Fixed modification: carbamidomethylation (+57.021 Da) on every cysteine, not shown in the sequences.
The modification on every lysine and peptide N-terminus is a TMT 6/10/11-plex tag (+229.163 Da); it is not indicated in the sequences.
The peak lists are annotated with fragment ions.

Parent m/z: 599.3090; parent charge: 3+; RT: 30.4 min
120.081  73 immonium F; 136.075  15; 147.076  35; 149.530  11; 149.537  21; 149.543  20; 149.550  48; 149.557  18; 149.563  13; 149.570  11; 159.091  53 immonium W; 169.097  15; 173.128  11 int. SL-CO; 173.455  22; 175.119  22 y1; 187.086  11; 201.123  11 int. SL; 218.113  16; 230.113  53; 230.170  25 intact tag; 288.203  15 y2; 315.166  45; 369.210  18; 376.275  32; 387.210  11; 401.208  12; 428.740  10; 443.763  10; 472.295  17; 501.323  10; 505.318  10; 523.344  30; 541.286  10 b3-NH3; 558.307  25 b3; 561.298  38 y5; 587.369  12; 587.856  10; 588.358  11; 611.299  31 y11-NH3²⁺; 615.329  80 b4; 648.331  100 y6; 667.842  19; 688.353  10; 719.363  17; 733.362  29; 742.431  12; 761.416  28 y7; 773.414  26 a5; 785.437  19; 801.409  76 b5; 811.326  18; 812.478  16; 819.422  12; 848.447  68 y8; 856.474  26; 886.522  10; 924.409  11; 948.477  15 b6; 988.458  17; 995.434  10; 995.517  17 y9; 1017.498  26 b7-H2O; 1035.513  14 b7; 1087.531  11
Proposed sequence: AQEGWFSLSGSELR
How sure: 0.99
Calculated monoisotopic mass: 1794.9104 Da | Precursor mass error: -2.9 ppm | Share of listed intensity explained: 50% | Protein: Arf-GAP with Rho-GAP domain, ANK repeat and PH domain-containing protein 1 (ARAP1, Q96P48) | Position in protein: 879-892 | Protein's organism: Homo sapiens | Order not shown by the fragments: A1-E3, G10-E12

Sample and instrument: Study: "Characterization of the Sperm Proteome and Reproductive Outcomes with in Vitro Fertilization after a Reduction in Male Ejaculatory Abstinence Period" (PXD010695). Sampled organism(s): Homo sapiens. Conditions of this sample: material: sperm from semen; clinical group: normal. Proteins were subjected to digestion with trypsin. The peptide ions were fragmented by HCD; the mass spectrometer was Orbitrap Fusion.